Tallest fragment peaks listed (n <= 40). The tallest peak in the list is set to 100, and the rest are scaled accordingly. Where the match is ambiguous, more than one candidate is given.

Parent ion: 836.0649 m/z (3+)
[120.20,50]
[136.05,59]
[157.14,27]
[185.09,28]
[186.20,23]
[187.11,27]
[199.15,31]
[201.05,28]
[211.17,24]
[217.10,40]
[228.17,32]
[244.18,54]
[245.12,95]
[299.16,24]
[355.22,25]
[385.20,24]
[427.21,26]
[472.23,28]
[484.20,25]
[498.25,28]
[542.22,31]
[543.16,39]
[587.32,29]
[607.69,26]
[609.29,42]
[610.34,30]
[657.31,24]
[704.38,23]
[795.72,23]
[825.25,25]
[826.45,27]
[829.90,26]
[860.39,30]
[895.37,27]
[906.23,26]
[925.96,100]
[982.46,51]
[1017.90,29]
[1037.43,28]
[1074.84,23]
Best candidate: DEINAIMEDTLSHAFDEIVTSR
Conf.: secure
Chemical formula: C106H168N28O40S | Theoretical neutral mass: 2505.1693 Da | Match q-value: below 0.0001 | Measured neutral mass: 2505.173 Da
Annotation: Imm-F at 120.20 | y1-H2O at 157.14 | a2 at 217.10 | b2 at 245.12 | b4 at 472.23 | b5 at 543.16 | y6 at 704.38 | y14++ at 795.72 | y15++ at 860.39 | y16++ at 925.96 | y17++ at 982.46 | y18++ at 1017.90 | y9 at 1037.43 | y19++ at 1074.84

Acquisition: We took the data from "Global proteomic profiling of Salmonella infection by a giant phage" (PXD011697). The specimen is from Salmonella phage SPN3US. Sample details: material: cells; medium: M9CA medium with glucose. Digestion was done with trypsin. The instrument was Orbitrap Fusion Lumos. Low-resolution MS/MS; allow 0.5 m/z on fragment masses.